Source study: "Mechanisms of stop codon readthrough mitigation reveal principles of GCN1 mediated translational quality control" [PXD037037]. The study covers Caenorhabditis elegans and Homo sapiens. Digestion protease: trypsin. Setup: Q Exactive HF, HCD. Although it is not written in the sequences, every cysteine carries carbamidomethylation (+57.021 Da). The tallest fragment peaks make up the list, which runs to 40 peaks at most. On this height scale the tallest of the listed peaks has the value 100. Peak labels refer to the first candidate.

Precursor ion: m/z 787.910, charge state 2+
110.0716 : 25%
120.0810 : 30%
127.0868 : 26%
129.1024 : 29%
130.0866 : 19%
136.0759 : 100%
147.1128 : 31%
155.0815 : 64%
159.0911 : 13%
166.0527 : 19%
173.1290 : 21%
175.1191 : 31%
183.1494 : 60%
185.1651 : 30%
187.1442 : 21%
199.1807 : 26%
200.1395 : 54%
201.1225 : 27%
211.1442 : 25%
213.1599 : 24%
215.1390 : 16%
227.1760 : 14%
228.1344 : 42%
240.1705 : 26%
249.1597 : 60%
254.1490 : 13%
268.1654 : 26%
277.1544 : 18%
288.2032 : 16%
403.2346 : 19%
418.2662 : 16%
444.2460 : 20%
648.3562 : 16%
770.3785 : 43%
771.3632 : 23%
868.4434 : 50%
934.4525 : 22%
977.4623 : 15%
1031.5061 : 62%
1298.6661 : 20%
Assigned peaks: 147.1128 [y1], 418.2662 [y4], 648.3562 [y6], 868.4434 [y8], 1031.5061 [y9], 1298.6661 [y12], 277.1544 [b2], 129.1024 [y1-H2O], 130.0866 [y1-NH3], 249.1597 [a2], 268.1654 [GPI internal], 136.0759 [immonium Y]
Shortlist:
1) LYGPIYGYTEGTIK - 90%
Modified residues: none | Formula: C75H111N15O22 | Monoisotopic mass: 1573.8028 Da | Explained intensity: 37% | Cleavages seen: 6 of 13 | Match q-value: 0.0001 | From protein: Putative cytochrome P450 CYP13A10 (cyp-13A10, Q09653) | Taxon: Caenorhabditis elegans | Measured neutral mass: 1573.805 Da